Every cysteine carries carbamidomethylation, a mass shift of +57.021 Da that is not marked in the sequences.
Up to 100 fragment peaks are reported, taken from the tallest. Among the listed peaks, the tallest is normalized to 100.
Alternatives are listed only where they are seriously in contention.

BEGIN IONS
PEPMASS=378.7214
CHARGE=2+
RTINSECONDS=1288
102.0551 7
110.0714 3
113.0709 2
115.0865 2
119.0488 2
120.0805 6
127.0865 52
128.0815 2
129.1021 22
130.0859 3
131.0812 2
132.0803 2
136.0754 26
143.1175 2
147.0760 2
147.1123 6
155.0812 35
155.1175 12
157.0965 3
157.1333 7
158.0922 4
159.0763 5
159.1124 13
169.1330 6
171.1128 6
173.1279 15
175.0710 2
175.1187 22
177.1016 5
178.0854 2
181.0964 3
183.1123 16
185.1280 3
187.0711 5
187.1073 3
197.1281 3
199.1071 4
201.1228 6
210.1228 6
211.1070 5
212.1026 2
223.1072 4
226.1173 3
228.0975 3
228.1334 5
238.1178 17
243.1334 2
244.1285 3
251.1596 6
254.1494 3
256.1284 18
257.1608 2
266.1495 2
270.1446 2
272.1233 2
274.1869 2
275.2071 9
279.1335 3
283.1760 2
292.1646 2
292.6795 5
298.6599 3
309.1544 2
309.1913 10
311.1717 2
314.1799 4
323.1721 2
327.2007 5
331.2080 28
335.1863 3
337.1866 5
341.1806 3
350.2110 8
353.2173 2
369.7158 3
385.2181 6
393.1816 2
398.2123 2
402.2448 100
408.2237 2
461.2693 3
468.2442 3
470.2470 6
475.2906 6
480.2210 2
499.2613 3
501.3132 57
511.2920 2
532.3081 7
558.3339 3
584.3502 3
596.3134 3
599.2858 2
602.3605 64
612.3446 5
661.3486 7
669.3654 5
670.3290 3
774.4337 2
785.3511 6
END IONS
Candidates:
1. GPTVAGVR [confident, 99%]
Modifications: none; Chemical formula: C32H57N11O10; Mass error: -1.0 ppm; Explained intensity: 65%; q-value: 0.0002; Measured neutral mass: 755.428 Da; Order not fixed by the main ion series: none
Fragment matches: 127.0865 [a2], 129.1021 [internal GV-CO], 143.1175 [internal VA-CO], 155.0812 [b2], 157.0965 [internal GV], 158.0922 [y1-NH3], 171.1128 [internal VA], 173.1279 [internal TV-CO], 175.1187 [y1], 181.0964 [internal PT-H2O], 183.1123 [internal TV-H2O], 199.1071 [internal PT], 201.1228 [internal TV], 228.1334 [a3], 238.1178 [b3-H2O], 251.1596 [y5++], 256.1284 [b3], 257.1608 [y2-NH3], 274.1869 [y2], 292.6795 [y6-H2O++], 314.1799 [y3-NH3], 327.2007 [internal VAGV], 331.2080 [y3], 337.1866 [b4-H2O], 350.2110 [y7++], 369.7158 [prec-H2O++], 385.2181 [y4-NH3], 402.2448 [y4], 408.2237 [b5-H2O], 501.3132 [y5], 584.3502 [y6-H2O], 602.3605 [y6]

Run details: Origin (species): Marchantia polymorpha. Enzymatic digestion was performed using trypsin. The instrument in this experiment was Q Exactive Plus; ions were fragmented by HCD.